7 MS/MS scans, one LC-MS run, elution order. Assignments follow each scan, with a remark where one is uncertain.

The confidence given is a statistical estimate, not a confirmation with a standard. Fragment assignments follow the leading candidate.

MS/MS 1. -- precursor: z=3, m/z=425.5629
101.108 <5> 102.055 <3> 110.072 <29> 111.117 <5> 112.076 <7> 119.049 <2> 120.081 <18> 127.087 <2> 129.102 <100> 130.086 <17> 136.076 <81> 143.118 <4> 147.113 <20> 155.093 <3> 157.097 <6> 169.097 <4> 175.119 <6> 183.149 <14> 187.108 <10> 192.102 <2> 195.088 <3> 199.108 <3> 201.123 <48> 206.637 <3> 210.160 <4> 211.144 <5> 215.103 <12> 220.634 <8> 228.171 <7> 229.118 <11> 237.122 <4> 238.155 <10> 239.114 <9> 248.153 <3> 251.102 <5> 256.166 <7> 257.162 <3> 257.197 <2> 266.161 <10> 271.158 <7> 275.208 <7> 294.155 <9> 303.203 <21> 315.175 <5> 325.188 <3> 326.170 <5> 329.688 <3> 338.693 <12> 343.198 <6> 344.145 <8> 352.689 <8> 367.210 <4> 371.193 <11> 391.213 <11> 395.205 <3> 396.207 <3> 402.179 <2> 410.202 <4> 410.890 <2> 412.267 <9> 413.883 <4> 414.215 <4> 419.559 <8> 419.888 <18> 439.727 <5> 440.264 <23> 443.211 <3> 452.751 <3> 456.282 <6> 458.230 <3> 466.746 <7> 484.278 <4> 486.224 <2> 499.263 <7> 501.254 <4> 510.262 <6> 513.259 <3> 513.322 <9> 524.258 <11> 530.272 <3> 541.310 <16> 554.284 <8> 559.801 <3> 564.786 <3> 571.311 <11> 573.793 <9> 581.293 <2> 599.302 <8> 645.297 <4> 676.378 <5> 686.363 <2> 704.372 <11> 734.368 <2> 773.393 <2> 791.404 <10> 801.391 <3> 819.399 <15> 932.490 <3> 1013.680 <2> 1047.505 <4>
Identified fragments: y1 147.113, y2 303.203, y3 440.264, y3 2+ 220.634, y4 541.310, y4 2+ 271.158, y5 704.372, y5 2+ 352.689, y6 819.399, y6 2+ 410.202, y7 932.490, y7 2+ 466.746, y8 1047.505, y8 2+ 524.258, y9 2+ 573.793, b2 228.171, b3 343.198, b4 456.282, b5 571.311, b6 734.368, b9 2+ 564.786, y1-H2O 129.102, y1-NH3 130.086, y5-H2O 686.363, y6-H2O 801.391, y7-NH3 2+ 458.230, b2-H2O 210.160, b2-NH3 211.144, b3-H2O 325.188, b3-NH3 326.170, b5-NH3 554.284, a1 101.108, p-H2O 3+ 419.559, p-NH3 3+ 419.888, internal VD-CO 187.108, internal DI-CO 201.123, internal VD 215.103, internal DI 229.118, internal TH 239.114, internal HK(+27.99)-CO 266.161, internal HK(+27.99) 294.155, internal DID 344.145, internal THK(+27.99) 395.205, internal YTH 402.179, internal VDID 443.211, Imm-H 110.072, Imm-Y 136.076
Assignment: KVDIDYTHK(+27.99)K
Assignment confidence: 0.65
Not ruled out: KVDIDYT(+27.99)HKK, probability 0.25

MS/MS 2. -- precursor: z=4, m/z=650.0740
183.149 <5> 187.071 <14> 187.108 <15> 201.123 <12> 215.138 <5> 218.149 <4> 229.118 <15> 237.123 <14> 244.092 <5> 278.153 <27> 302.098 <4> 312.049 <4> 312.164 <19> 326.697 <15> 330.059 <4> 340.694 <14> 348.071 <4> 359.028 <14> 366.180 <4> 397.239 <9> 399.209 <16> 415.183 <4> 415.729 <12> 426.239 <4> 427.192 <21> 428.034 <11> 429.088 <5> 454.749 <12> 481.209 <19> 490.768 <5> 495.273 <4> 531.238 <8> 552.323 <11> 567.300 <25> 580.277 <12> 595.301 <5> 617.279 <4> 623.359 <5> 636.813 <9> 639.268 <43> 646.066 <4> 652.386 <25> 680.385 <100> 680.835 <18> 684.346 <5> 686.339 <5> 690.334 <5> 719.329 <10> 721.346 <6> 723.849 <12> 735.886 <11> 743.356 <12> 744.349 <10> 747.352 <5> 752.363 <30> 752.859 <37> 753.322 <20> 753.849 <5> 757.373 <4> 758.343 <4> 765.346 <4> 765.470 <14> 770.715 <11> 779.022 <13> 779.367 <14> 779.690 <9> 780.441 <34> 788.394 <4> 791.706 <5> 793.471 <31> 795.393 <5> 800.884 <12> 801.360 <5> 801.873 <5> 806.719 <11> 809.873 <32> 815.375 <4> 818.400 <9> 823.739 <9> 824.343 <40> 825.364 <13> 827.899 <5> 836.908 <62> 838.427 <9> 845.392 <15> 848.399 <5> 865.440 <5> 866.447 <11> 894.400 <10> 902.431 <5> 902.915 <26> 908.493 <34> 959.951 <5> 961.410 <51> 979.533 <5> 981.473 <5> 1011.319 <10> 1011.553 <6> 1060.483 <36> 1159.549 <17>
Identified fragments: nothing assigned
Assignment: no reliable match

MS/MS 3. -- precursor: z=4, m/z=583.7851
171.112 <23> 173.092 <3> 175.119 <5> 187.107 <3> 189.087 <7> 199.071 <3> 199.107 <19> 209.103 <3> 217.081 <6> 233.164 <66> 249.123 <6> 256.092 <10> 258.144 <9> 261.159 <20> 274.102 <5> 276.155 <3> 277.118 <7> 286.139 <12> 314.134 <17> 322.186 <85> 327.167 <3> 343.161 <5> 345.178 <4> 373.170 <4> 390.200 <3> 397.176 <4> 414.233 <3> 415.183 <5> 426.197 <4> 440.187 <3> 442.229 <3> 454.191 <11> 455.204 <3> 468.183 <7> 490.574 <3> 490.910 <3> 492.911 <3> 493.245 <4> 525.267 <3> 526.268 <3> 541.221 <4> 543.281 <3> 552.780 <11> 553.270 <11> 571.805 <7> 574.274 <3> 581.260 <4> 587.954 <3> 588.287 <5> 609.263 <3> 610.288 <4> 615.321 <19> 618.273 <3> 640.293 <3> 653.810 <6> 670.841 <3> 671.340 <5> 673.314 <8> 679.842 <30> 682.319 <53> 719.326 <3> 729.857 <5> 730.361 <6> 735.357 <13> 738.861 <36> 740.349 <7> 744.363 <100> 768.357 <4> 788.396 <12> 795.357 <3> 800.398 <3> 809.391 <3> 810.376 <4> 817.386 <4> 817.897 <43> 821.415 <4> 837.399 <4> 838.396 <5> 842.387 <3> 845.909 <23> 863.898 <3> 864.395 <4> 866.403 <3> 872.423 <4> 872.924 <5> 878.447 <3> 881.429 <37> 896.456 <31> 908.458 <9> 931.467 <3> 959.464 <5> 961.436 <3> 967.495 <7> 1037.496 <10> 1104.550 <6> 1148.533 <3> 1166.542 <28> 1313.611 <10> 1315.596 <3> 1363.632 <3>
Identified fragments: y2 276.155, y7 896.456, y8 967.495, y9 1104.550, y9 2+ 552.780, y10 2+ 610.288, y11 2+ 653.810, y12 1363.632, y12 2+ 682.319, y13 2+ 738.861, y13 3+ 492.911, y14 2+ 788.396, y15 2+ 845.909, y16 2+ 881.429, y16 3+ 587.954, y18 2+ 959.464, b2 199.107, b3 314.134, b4 415.183, y2-H2O 258.144, y7-H2O 878.447, y12-H2O 2+ 673.314, y13-H2O 2+ 729.857, y15-NH3 2+ 837.399, y16-H2O 2+ 872.423, b5-H2O 454.191, b9-H2O 838.396, a2 171.112, a3 286.139, internal DTG-H2O 256.092, internal DTG 274.102, internal GVAD 343.161, internal DTGV 373.170, y13 3+ isotope 493.245, y16 3+ isotope 588.287, y13-H2O 2+ isotope 730.361, y16-H2O 2+ isotope 872.924
Assignment: (+27.99)-GIDTGVADVIGSDHAPHTREEK
Assignment confidence: 0.60
Not ruled out: other, probability 0.40

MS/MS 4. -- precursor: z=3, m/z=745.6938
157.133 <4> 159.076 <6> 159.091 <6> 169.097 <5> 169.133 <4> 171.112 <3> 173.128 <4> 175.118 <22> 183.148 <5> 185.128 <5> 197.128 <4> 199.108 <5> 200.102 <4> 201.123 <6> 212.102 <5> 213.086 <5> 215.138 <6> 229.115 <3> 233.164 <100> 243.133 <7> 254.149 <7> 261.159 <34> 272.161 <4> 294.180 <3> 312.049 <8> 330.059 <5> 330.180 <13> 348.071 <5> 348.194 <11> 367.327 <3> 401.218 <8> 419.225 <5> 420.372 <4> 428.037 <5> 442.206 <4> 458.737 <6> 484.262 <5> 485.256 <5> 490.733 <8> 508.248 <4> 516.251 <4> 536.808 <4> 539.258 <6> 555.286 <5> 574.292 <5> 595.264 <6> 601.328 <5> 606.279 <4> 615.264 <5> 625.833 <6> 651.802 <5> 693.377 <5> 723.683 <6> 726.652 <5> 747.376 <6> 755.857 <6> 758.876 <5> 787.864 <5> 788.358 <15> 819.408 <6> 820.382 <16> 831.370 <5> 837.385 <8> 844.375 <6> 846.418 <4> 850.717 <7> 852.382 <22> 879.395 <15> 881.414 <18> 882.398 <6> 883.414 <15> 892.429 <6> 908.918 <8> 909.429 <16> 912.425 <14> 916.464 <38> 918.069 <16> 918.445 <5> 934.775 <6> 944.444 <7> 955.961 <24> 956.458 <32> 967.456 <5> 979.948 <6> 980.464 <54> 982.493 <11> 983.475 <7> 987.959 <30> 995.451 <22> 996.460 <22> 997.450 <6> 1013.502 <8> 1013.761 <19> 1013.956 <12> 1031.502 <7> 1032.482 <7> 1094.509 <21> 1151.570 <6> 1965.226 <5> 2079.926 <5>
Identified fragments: y1 175.118, y6 883.414, y6 2+ 442.206, y7 980.464, y7 2+ 490.733, y8 1094.509, y10 2+ 651.802, y13 2+ 787.864, y14 2+ 852.382, y15 2+ 908.918, y16 2+ 944.444, y17 2+ 987.959, b2 261.159, b3 348.194, b4 419.225, y6-CH4SO 819.408, y7-CH4SO 916.464, y7-CH4SO 2+ 458.737, y13-CH4SO 2+ 755.857, y14-CH4SO 2+ 820.382, y17-CH4SO 2+ 955.961, b3-H2O 330.180, b4-H2O 401.218, a2 233.164, internal LSA-H2O 254.149, internal LSA 272.161, internal PPV 294.180, Imm-W 159.091, y17-CH4SO 2+ isotope 956.458
Assignment: FLSALEGQSHANPPVW(+31.99)FM(+15.99)R
Assignment confidence: 0.85
Not ruled out: other, probability 0.15
Formula: C101H147N27O29S
Precursor error: +0.8 ppm
Backbone bonds with an ion: 10 of 18

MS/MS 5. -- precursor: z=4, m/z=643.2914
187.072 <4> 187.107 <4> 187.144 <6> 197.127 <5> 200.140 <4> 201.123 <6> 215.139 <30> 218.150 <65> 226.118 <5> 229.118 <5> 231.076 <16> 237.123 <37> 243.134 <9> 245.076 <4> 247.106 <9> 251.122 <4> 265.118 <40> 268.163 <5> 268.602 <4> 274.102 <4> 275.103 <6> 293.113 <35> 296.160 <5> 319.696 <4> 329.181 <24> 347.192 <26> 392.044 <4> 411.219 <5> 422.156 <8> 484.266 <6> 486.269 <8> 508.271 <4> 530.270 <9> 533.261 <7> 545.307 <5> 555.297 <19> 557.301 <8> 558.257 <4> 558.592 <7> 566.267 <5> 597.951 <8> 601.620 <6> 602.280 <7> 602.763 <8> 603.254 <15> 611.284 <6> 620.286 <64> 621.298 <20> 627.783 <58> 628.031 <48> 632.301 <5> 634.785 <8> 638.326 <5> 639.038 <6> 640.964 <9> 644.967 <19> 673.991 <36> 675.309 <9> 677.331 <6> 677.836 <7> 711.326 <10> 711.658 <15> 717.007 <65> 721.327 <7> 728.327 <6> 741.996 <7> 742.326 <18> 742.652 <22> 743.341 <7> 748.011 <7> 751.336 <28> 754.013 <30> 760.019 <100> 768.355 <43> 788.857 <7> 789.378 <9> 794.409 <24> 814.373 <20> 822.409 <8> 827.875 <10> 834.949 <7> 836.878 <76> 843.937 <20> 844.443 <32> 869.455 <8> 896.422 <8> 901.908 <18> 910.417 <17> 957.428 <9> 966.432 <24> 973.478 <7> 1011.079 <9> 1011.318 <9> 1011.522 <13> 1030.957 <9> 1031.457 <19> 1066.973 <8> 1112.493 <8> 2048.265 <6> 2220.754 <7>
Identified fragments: y2 218.150, y3 347.192, y5 533.261, y6 620.286, y7 751.336, y15 2+ 896.422, y15 3+ 597.951, y16 3+ 640.964, y17 3+ 673.991, y18 3+ 717.007, y19 3+ 760.019, y20 3+ 814.373, b2 293.113, b3 422.156, b12 2+ 768.355, b13 2+ 836.878, b13 3+ 558.257, b14 2+ 910.417, b18 2+ 1112.493, b18 3+ 741.996, y2-H2O 200.140, y2-NH3 201.123, y3-H2O 329.181, y6-H2O 602.280, y6-NH3 603.254, b2-H2O 275.103, b9-H2O 2+ 566.267, b13-H2O 2+ 827.875, b14-NH3 2+ 901.908, a2 265.118, p-NH3 4+ 639.038, internal AD 187.072, internal TL-CO 187.144, internal TL-H2O 197.127, internal TL 215.139, internal EV 229.118, internal DE 245.076, internal SAD 274.102, internal VERT 486.269, b13 3+ isotope 558.592, b18 3+ isotope 742.326
Assignment: (+27.99)-TYEEVERTLDRDHFMSADEAK
Assignment confidence: 0.65
Not ruled out: T(+27.99)YEEVERTLDRDHFMSADEAK, probability 0.10; other, probability 0.25

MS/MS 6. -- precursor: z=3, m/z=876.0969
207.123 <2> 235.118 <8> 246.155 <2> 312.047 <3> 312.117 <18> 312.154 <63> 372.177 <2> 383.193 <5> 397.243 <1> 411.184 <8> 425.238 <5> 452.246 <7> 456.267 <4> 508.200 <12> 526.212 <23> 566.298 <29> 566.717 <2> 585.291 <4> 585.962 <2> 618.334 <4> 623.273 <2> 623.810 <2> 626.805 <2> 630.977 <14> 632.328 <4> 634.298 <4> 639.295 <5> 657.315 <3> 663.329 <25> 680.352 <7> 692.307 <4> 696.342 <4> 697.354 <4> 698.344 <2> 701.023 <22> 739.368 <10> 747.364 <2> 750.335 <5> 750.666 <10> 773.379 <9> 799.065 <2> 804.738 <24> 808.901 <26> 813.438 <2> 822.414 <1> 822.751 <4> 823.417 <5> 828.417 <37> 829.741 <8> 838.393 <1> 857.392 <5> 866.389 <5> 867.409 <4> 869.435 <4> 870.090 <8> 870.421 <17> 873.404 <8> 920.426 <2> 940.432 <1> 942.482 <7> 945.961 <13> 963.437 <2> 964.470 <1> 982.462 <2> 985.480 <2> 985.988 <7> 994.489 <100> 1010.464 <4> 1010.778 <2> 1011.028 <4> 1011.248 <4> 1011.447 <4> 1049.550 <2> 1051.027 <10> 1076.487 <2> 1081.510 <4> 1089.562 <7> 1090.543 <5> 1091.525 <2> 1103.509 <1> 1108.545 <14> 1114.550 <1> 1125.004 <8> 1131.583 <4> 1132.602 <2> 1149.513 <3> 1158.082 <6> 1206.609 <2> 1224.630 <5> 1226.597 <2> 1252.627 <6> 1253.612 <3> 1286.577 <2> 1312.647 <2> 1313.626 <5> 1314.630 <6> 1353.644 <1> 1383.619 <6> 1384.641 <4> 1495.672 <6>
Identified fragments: y2 246.155, y6 618.334, y8 2+ 452.246, y10 1131.583, y10 2+ 566.298, y11 2+ 623.810, y12 2+ 680.352, y14 2+ 773.379, y15 2+ 808.901, y17 2+ 945.961, y18 2+ 994.489, y19 2+ 1051.027, y20 2+ 1108.545, y21 2+ 1158.082, y22 2+ 1206.609, y22 3+ 804.738, y23 3+ 828.417, b3 312.117, b4 411.184, b5 526.212, b6 639.295, b8 873.404, b9 1010.464, b10 1081.510, b14 1495.672, b17 2+ 940.432, y10-NH3 1114.550, y18-H2O 2+ 985.480, y18-NH3 2+ 985.988, b5-H2O 508.200, a4 383.193, a9 982.462, p-H2O 3+ 870.090, p-NH3 3+ 870.421, p 2+ 1313.626, internal PH-CO 207.123, internal PH 235.118, internal PVD 312.154, internal PHH 372.177, internal PVDL 425.238
Assignment: (+27.99)-DAPVDLPHHAGELDVEREMAGLAR
Assignment confidence: 0.85
Not ruled out: other, probability 0.15
Formula: C111H176N34O38S
Precursor error: +3.2 ppm
Backbone bonds with an ion: 17 of 23

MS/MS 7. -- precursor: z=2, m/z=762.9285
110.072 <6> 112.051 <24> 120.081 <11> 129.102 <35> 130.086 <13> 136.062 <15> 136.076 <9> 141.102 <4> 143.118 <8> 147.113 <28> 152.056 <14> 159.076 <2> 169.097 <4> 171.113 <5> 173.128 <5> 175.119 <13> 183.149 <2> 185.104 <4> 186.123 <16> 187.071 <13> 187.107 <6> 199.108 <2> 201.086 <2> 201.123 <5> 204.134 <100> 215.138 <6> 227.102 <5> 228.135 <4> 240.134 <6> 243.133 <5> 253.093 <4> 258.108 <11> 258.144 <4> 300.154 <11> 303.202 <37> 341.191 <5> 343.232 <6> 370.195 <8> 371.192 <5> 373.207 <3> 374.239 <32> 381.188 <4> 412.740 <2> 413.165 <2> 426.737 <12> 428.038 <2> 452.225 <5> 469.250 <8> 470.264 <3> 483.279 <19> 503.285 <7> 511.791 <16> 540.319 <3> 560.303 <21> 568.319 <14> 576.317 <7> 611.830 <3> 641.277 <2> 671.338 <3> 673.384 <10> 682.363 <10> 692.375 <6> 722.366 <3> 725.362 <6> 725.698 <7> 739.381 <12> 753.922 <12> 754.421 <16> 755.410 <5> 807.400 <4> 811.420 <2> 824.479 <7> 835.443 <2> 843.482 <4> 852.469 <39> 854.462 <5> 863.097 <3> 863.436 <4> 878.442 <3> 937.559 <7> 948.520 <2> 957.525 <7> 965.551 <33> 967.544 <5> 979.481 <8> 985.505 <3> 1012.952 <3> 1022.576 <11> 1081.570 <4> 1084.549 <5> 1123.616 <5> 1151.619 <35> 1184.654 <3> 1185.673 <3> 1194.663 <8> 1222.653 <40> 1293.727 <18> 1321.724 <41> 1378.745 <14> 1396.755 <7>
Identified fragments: y1 147.113, y2 204.134, y3 303.202, y4 374.239, y5 503.285, y6 560.303, y7 673.384, y10 957.525, y13 1184.654, b1 185.104, b3 341.191, b5 469.250, b6 568.319, b7 682.363, b8 739.381, b8 2+ 370.195, b9 852.469, b9 2+ 426.737, b10 965.551, b10 2+ 483.279, b11 1022.576, b11 2+ 511.791, b12 1151.619, b12 2+ 576.317, b13 1222.653, b13 2+ 611.830, b14 1321.724, b15 1378.745, y1-H2O 129.102, y1-NH3 130.086, y2-H2O 186.123, y2-NH3 187.107, y10-H2O 2+ 470.264, b4-NH3 381.188, b5-NH3 452.225, b9-NH3 835.443, b10-NH3 948.520, a10 937.559, a12 1123.616, a13 1194.663, a14 1293.727, p-H2O 2+ 753.922, p-NH3 2+ 754.421, internal AV-CO 143.118, internal GE-CO 159.076, internal AV 171.113, internal GE 187.071, internal EA 201.086, internal VGA 228.135, internal GEA 258.108, internal LGE 300.154, internal LGEA 371.192
Assignment: (+27.99)-RGVGAVNGLLGEAVGK
Assignment confidence: 0.60
Not ruled out: other, probability 0.40

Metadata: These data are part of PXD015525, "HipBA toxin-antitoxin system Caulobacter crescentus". Sample: Caulobacter vibrioides NA1000. Recorded for this sample: strain: NA1000; material: cells; genotype: wild type; time: exponential phase; medium: PYE; extract: SCX fraction, IMAC phosphopeptide enrichment. Protease for the digest: trypsin. Instrument: Q Exactive, HCD.